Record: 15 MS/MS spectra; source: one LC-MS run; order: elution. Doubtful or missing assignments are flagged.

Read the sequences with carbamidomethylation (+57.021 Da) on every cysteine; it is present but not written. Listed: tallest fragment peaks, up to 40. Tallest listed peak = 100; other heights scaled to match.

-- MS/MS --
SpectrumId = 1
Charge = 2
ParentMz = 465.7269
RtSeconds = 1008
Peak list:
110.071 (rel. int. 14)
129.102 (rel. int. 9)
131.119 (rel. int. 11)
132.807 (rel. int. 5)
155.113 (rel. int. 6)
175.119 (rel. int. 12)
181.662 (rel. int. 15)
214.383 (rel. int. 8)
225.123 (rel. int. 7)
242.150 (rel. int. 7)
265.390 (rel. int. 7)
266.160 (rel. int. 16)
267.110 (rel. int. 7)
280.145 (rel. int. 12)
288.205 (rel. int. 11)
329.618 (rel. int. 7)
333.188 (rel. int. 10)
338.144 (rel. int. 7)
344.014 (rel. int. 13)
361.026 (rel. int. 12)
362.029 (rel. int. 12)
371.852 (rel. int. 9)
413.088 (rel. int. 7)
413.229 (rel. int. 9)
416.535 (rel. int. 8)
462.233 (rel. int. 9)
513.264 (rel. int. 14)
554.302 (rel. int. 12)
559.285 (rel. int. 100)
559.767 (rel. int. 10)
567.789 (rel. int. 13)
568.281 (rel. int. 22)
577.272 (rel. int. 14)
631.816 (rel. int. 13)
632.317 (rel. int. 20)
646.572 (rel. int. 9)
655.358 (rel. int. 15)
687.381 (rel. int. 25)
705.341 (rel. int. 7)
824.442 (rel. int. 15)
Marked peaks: 175.119 (y1); 288.205 (y2); 554.302 (y4); 655.358 (y5); 110.071 (imm(H))
Shortlist: {"M[Oxidation]QTHEIR": "90%"}
Molecular formula: C37H63N13O13S; Monoisotopic mass: 929.4389 Da; Bonds covered: 4 of 6; Protein: Alanine--tRNA ligase (alaS, P9WFW7); Protein's organism: Mycobacterium tuberculosis; Observed mass: 929.439 Da

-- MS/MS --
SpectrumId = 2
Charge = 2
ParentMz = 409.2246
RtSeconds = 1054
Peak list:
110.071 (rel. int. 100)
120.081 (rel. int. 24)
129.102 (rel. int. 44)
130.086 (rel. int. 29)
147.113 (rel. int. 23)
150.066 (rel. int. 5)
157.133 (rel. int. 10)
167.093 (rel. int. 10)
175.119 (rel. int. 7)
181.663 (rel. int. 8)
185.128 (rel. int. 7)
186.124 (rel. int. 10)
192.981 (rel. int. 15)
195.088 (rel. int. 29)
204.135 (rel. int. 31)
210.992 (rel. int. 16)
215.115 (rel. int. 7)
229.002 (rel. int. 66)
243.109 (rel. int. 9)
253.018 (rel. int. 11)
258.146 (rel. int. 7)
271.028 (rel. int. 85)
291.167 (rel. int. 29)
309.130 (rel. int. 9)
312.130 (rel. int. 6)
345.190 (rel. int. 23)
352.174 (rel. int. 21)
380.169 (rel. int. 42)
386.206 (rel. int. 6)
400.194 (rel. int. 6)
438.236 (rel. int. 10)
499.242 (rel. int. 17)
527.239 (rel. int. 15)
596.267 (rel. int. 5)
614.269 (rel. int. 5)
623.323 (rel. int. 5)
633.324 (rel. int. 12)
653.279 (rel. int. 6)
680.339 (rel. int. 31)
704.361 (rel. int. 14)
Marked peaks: 147.113 (y1); 633.324 (y6); 704.361 (y7); 185.128 (b2); 129.102 (y1-H2O); 130.086 (y1-NH3); 258.146 (y2-NH3); 386.206 (y3-H2O); 157.133 (a2)
Shortlist: {"LAGTAEQK": "90%"}
Molecular formula: C34H60N10O13; Monoisotopic mass: 816.4341 Da; Bonds covered: 3 of 7; Protein: Probable acyl-CoA dehydrogenase FadE10 (fadE10, P9WQF7); Protein's organism: Mycobacterium tuberculosis; Observed mass: 816.435 Da

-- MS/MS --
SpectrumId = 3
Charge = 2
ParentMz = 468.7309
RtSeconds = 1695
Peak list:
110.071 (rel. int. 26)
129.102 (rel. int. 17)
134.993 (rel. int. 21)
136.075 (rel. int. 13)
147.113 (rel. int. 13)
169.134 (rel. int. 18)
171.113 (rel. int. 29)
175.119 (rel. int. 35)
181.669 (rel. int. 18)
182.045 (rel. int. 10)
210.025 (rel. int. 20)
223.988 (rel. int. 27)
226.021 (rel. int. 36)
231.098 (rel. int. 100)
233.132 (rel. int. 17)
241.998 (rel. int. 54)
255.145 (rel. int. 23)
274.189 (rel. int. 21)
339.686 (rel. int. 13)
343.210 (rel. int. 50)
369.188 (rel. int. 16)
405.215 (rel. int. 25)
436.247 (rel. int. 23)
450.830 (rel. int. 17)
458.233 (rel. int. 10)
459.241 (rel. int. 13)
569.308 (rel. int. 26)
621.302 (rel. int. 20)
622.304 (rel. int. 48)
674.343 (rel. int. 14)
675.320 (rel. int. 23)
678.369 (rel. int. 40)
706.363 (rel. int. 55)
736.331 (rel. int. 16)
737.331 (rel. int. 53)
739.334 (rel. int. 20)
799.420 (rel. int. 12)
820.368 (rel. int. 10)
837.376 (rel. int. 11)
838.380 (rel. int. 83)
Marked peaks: 231.098 (y2); 369.188 (b3); 569.308 (b5); 706.363 (b6); 678.369 (a6); 110.071 (imm(H))
Shortlist: {"RPDLSHPD": "80%"}
Observed mass: 935.447 Da
Likely interfering peptide: PTDYDAPR [z=2] - 175.119 (y1); 343.210 (y3); 458.233 (y4); 621.302 (y5); 736.331 (y6); 837.376 (y7)

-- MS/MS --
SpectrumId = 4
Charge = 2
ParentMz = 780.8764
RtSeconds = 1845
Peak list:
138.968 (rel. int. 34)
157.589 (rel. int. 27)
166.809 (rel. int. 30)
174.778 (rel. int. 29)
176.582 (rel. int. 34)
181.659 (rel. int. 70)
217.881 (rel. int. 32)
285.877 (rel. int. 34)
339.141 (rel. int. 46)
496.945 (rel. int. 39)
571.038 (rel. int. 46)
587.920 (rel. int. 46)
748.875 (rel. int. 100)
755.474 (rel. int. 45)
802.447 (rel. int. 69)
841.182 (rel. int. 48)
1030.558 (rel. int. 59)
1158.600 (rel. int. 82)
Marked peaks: 339.141 (b4); 802.447 (y8-CH4SO); 1030.558 (y10-CH4SO); 748.875 (precursor-CH4SO++)
Shortlist: {"GSGHQEVATTM[Oxidation]ATVR": "60%"}
Observed mass: 1559.738 Da

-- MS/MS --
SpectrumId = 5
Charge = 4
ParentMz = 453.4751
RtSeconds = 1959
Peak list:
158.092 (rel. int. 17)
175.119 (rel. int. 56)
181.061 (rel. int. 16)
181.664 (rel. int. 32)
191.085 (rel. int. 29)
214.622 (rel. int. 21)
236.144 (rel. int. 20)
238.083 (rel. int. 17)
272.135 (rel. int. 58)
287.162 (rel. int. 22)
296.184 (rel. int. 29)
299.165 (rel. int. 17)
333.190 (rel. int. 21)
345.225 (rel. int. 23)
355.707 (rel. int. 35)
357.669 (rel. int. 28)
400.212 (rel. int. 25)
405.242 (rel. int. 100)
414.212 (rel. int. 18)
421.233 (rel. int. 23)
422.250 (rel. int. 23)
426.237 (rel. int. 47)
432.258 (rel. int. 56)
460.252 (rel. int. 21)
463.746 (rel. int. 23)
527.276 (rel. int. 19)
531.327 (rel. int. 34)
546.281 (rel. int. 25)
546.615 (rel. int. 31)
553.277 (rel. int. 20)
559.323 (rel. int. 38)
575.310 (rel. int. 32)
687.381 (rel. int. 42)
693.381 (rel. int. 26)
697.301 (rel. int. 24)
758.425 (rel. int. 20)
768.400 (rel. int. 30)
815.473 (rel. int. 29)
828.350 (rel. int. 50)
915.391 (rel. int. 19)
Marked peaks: 175.119 (y1); 355.707 (y6++); 405.242 (y7++); 527.276 (y9++); 546.281 (y15+++); 158.092 (y1-NH3); 214.622 (y3-NH3++); 693.381 (y6-NH3); 546.615 (y15+++ iso1)
Shortlist: {"SSGSARPDEDVPAPNRR": "90%"}
Molecular formula: C72H119N27O28; Monoisotopic mass: 1809.8718 Da; Bonds covered: 5 of 16; Protein: HTH-type transcriptional activator FasR (fasR, O05858); Protein's organism: Mycobacterium tuberculosis; Observed mass: 1809.871 Da
Likely interfering peptide: RRDDGNLVVTGR [z=3] - 333.190 (y3); 432.258 (y4); 531.327 (y5); 815.473 (y8)

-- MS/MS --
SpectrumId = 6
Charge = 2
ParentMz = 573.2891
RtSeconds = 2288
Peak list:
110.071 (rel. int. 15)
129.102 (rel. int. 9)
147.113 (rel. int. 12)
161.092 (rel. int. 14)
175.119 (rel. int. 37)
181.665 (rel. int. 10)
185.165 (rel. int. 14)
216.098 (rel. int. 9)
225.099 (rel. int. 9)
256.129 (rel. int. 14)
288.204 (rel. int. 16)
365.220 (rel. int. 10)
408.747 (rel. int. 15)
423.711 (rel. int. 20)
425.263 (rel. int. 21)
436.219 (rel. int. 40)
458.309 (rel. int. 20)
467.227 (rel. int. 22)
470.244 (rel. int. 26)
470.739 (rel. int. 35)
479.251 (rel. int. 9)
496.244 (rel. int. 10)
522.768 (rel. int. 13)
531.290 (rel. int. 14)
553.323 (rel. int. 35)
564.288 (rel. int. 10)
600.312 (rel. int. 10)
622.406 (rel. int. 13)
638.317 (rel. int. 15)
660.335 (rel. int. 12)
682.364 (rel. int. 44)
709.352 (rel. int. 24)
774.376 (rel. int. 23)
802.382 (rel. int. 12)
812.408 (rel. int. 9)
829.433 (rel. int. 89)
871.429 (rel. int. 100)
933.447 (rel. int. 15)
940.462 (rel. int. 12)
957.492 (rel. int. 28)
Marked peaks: 175.119 (y1); 288.204 (y2); 425.263 (y3); 553.323 (y4); 682.364 (y5); 829.433 (y6); 957.492 (y7); 479.251 (y7++); 522.768 (y8++); 812.408 (y6-NH3); 940.462 (y7-NH3); 470.244 (y7-H2O++); 470.739 (y7-NH3++); 161.092 (a2); 564.288 (precursor-H2O++); 216.098 (SQ internal); 110.071 (imm(H))
Shortlist: {"TSQFEQHLR": "99%"}
Molecular formula: C49H76N16O16; Monoisotopic mass: 1144.5625 Da; Bonds covered: 8 of 8; Protein: N5-carboxyaminoimidazole ribonucleotide synthase (purK, P9WHL9); Protein's organism: Mycobacterium tuberculosis; Observed mass: 1144.564 Da

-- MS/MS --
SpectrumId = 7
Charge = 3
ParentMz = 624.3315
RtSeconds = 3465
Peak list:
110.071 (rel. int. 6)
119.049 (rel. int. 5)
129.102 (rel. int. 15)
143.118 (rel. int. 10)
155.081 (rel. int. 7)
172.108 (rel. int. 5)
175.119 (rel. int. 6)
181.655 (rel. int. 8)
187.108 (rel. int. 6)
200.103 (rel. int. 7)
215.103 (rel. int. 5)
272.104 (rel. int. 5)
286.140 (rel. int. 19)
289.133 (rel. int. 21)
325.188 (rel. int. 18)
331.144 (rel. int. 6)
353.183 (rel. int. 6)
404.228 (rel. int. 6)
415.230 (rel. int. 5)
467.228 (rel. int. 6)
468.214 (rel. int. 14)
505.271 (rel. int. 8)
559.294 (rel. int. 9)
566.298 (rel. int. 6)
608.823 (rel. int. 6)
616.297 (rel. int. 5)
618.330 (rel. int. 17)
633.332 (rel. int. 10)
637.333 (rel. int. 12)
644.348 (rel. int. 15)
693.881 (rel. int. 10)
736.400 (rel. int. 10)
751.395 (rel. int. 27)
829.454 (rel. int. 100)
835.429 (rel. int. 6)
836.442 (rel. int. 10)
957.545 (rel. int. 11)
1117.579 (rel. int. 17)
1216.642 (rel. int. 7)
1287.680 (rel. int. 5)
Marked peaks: 175.119 (y1); 404.228 (y4); 505.271 (y5); 633.332 (y6); 829.454 (y8); 415.230 (y8++); 957.545 (y9); 1117.579 (y10); 559.294 (y10++); 1216.642 (y11); 608.823 (y11++); 1287.680 (y12); 644.348 (y12++); 693.881 (y13++); 751.395 (y14++); 836.442 (y16++); 200.103 (b2); 616.297 (y6-NH3); 353.183 (b4-NH3); 467.228 (b5-H2O); 468.214 (b5-NH3); 566.298 (b6-H2O); 637.333 (b7-H2O); 736.400 (b8-H2O); 172.108 (a2); 618.330 (precursor-H2O+++); 187.108 (DV-CO internal); 215.103 (DV internal); 286.140 (GID internal); 289.133 (CK internal); 325.188 (PVQ internal); 331.144 (AVC internal)
Shortlist: {"QAGIDVAVCKPVQTGTAR": "99%"}
Molecular formula: C78H135N25O26S; Monoisotopic mass: 1869.9731 Da; Bonds covered: 12 of 17; Protein: Dethiobiotin synthetase BioD (bioD, P9WPQ5); Protein's organism: Mycobacterium tuberculosis; Observed mass: 1869.973 Da

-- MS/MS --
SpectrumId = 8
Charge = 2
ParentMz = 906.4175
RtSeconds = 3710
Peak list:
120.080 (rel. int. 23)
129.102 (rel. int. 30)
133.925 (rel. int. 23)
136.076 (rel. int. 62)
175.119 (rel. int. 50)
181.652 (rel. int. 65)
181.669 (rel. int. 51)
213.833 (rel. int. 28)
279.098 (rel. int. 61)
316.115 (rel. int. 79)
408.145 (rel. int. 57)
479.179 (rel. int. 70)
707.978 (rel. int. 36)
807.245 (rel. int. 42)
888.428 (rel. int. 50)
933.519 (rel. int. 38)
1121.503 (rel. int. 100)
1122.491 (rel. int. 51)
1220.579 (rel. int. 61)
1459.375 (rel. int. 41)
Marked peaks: 1121.503 (y9); 1220.579 (y10); 279.098 (b2); 408.145 (b3); 479.179 (b4); 129.102 (y1-H2O); 316.115 (DEA internal); 136.076 (imm(Y))
Shortlist: {"YDEALVTCDNHAIYK": "90%"}
Molecular formula: C79H118N20O27S; Monoisotopic mass: 1810.8196 Da; Bonds covered: 5 of 14; Protein: Probable glutamine synthetase GlnA4 (Glutamine synthase) (GS-II) (glnA4, I6X5K1); Protein's organism: Mycobacterium tuberculosis; Observed mass: 1810.820 Da

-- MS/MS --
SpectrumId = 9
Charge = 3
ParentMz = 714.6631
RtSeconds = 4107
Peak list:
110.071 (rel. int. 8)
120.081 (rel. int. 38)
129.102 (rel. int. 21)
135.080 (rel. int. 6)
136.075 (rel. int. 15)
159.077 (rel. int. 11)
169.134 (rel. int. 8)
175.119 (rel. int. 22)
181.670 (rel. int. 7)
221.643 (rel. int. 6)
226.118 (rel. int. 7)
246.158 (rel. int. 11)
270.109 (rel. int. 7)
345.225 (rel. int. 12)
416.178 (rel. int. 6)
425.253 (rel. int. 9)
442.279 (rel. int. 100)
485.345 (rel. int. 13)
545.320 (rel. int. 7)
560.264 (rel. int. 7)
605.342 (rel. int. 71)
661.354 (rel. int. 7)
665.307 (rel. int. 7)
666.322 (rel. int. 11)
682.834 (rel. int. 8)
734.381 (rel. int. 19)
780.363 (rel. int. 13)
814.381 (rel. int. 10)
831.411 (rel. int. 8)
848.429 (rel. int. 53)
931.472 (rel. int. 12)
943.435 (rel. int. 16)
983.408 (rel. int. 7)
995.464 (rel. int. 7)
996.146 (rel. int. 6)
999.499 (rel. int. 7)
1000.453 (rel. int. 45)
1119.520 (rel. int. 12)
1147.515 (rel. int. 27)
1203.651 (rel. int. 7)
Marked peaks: 175.119 (y1); 246.158 (y2); 345.225 (y3); 442.279 (y4); 221.643 (y4++); 605.342 (y5); 734.381 (y6); 848.429 (y7); 995.464 (y8); 416.178 (b4); 666.322 (b6); 780.363 (b8); 943.435 (b9); 1000.453 (b10); 1147.515 (b11); 425.253 (y4-NH3); 831.411 (y7-NH3); 931.472 (y8-CH4SO); 270.109 (b3-H2O); 159.077 (a2); 1119.520 (a11); 110.071 (imm(H)); 120.081 (imm(F)); 136.075 (imm(Y))
Shortlist: {"DATQIHGGYGFM[Oxidation]NEYPVAR": "99%"}
Molecular formula: C94H136N26O30S; Monoisotopic mass: 2140.9636 Da; Bonds covered: 13 of 18; Protein: Possible acyl-CoA dehydrogenase FadE19 (MMGC) (fadE19, I6Y0W5); Protein's organism: Mycobacterium tuberculosis; Observed mass: 2140.967 Da

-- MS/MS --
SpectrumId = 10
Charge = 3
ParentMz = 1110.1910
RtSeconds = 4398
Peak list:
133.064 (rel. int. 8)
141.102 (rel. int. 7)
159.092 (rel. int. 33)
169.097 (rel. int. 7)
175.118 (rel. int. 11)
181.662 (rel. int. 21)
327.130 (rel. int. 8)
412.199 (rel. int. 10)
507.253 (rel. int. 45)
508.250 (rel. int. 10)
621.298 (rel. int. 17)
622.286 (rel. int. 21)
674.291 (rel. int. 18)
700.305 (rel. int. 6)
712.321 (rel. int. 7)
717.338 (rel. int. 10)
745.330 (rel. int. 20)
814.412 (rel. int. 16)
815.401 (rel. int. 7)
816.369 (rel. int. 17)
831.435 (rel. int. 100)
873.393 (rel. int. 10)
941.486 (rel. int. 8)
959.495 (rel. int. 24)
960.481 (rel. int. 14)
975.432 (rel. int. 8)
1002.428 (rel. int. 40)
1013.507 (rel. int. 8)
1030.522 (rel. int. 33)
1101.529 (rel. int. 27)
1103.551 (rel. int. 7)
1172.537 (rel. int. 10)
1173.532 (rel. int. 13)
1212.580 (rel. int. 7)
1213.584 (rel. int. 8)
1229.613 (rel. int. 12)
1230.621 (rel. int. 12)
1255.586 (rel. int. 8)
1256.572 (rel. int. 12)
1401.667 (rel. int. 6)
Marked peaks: 175.118 (y1); 507.253 (y5); 621.298 (y6); 831.435 (y8); 959.495 (y9); 1030.522 (y10); 1229.613 (y12); 674.291 (b6); 745.330 (b7); 816.369 (b8); 873.393 (b9); 1002.428 (b10); 1172.537 (b12); 814.412 (y8-NH3); 941.486 (y9-H2O); 1013.507 (y10-NH3); 1255.586 (b13-H2O); 1256.572 (b13-NH3); 717.338 (a7); 141.102 (PA-CO internal); 169.097 (PA internal); 412.199 (PAWG internal); 159.092 (imm(W)); 1173.532 (b12 iso1); 1230.621 (y12 iso1)
Shortlist: {"TNSSFHAAGEVATQPAWGTGEQAAQPLNGSTSR": "90%"}
Molecular formula: C140H214N44O51; Monoisotopic mass: 3327.5505 Da; Bonds covered: 13 of 32; Protein: 4-hydroxyphenylalkanoate adenylyltransferase (fadD29, P95141); Protein's organism: Mycobacterium tuberculosis; Observed mass: 3327.551 Da

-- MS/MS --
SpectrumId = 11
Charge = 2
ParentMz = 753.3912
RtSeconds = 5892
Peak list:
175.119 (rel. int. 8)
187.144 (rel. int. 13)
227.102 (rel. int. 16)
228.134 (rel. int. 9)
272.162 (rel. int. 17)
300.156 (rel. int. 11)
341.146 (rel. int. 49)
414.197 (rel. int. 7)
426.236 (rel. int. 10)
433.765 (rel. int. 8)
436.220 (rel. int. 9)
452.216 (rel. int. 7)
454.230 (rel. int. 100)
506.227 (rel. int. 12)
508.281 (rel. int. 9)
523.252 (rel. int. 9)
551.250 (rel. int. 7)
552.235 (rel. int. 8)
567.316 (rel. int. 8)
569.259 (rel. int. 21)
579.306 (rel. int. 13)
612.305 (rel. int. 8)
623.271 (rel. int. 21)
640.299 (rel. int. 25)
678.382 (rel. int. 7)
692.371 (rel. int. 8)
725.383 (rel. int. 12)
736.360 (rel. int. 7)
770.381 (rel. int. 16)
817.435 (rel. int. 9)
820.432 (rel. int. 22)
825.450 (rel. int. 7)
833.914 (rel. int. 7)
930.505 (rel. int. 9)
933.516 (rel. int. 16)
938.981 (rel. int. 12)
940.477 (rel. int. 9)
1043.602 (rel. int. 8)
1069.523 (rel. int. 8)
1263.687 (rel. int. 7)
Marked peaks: 175.119 (y1); 692.371 (y5); 820.432 (y6); 933.516 (y7); 300.156 (b3); 272.162 (a3)
Shortlist: {"IADSWIQIEQFR": "90%"}
Molecular formula: C69H104N18O20; Monoisotopic mass: 1504.7674 Da; Bonds covered: 5 of 11; Protein: Probable acyl-CoA dehydrogenase FadE1 (fadE1, P96808); Protein's organism: Mycobacterium tuberculosis; Observed mass: 1504.768 Da

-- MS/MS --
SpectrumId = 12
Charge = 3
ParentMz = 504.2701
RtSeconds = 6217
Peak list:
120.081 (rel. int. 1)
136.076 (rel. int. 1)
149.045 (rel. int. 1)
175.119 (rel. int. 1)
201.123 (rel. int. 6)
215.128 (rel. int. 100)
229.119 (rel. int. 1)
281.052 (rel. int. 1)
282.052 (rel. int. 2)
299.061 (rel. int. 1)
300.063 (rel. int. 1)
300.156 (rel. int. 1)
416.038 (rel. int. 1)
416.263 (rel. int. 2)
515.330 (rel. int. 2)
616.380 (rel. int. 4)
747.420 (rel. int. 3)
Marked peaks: 175.119 (y1); 416.263 (y3); 515.330 (y4); 616.380 (y5); 747.420 (y6); 229.119 (b2); 300.156 (b3); 201.123 (a2); 136.076 (imm(Y))
Shortlist: {"DLAYTTVMTVLQR": "99%"}
Molecular formula: C66H111N17O21S; Monoisotopic mass: 1509.7861 Da; Bonds covered: 7 of 12; Protein: Transcriptional regulator BlaI (blaI, P9WMJ5); Protein's organism: Mycobacterium tuberculosis; Observed mass: 1509.788 Da

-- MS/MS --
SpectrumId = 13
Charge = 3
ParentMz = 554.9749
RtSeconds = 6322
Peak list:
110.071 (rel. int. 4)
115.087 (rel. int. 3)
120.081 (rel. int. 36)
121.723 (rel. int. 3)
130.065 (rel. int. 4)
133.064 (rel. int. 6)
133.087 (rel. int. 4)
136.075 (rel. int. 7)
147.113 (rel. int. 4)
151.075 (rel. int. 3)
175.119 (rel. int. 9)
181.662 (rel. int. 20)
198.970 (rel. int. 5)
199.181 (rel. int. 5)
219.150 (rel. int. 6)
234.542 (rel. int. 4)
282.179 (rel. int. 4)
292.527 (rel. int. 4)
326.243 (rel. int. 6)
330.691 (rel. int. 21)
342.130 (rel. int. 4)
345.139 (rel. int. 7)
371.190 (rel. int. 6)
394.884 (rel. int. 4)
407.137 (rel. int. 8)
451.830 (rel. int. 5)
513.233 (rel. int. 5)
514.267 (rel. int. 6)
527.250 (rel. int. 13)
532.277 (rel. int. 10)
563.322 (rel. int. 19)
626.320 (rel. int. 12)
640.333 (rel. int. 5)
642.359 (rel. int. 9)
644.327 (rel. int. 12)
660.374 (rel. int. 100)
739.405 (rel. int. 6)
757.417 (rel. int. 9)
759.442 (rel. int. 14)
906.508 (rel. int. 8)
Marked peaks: 147.113 (y1); 563.322 (y5); 660.374 (y6); 330.691 (y6++); 759.442 (y7); 906.508 (y8); 345.139 (b4); 644.327 (b7); 757.417 (b8); 642.359 (y6-H2O); 513.233 (b6-H2O); 626.320 (b7-H2O); 739.405 (b8-H2O); 514.267 (PPTFA internal); 120.081 (imm(F))
Shortlist: {"TGADVSIIFVPPTFAK": "90%"}
Molecular formula: C79H123N17O22; Monoisotopic mass: 1661.9029 Da; Bonds covered: 7 of 15; Protein: Succinate--CoA ligase [ADP-forming] subunit alpha (sucD, P9WGC7); Protein's organism: Mycobacterium tuberculosis; Observed mass: 1661.903 Da

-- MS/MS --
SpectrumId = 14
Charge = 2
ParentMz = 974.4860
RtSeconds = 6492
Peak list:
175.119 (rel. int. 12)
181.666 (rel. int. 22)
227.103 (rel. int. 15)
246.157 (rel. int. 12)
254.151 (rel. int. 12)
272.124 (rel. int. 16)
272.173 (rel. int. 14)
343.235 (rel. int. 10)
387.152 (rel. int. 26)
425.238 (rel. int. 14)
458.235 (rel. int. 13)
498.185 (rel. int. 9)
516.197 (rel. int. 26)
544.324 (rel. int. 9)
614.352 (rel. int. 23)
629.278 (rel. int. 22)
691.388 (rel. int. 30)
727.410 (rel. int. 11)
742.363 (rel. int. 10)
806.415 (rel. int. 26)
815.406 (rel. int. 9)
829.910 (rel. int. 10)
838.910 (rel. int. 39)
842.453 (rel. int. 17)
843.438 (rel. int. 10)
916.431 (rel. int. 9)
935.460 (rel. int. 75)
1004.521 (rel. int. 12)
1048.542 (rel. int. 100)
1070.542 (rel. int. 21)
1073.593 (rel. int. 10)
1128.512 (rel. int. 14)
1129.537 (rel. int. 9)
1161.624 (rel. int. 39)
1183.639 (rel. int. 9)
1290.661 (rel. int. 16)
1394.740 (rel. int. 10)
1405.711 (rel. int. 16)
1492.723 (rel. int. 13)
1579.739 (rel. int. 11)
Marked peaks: 175.119 (y1); 246.157 (y2); 544.324 (y5); 691.388 (y6); 806.415 (y7); 935.460 (y8); 1048.542 (y9); 1161.624 (y10); 1290.661 (y11); 1405.711 (y12); 1492.723 (y13); 1579.739 (y14); 838.910 (y15++); 829.910 (y15-H2O++); 254.151 (b3-H2O); 272.124 (PSS internal); 387.152 (PSSD internal); 516.197 (PSSDE internal); 629.278 (PSSDEI internal)
Shortlist: {"ASLPSSDEIIEDFNAIAR": "99%"}
Molecular formula: C84H134N22O31; Monoisotopic mass: 1946.9585 Da; Bonds covered: 13 of 17; Protein: CRISPR system Cms endoribonuclease Csm3 (csm3, P9WJF9); Protein's organism: Mycobacterium tuberculosis; Observed mass: 1946.957 Da

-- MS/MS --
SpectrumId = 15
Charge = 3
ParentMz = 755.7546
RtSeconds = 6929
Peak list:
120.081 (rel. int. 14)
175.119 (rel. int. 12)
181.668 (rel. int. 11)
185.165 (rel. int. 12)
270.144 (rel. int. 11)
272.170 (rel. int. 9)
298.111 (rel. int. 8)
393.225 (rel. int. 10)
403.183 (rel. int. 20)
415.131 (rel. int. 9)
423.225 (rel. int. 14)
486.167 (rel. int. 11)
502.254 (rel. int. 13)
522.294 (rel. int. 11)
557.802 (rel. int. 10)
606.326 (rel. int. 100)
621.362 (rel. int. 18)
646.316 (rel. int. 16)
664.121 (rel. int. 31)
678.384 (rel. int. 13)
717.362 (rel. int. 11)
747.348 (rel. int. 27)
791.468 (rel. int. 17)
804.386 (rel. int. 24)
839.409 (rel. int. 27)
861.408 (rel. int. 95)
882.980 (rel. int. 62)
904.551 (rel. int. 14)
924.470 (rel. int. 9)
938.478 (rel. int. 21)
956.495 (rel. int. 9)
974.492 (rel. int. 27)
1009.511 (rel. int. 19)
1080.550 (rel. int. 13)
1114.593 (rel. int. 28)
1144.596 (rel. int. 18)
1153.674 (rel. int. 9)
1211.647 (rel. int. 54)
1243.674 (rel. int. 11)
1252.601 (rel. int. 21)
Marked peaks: 175.119 (y1); 1114.593 (y9); 557.802 (y9++); 1211.647 (y10); 606.326 (y10++); 185.165 (a2)
Shortlist: {"VIDAVATSLALPPEALELTWR": "60%"}
Observed mass: 2264.242 Da
Likely interfering peptide: SSIDVPPDLVVGLLGSADENLR [z=3] - 403.183 (b4); 502.254 (b5); 646.316 (y5); 804.386 (y7); 861.408 (y8); 924.470 (b9); 974.492 (y9); 1144.596 (y11); 1243.674 (y12)

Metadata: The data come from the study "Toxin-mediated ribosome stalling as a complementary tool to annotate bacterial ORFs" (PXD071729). Sample: Mycobacterium tuberculosis H37Rv. Proteins were subjected to digestion with trypsin. The instrument used was Orbitrap Eclipse.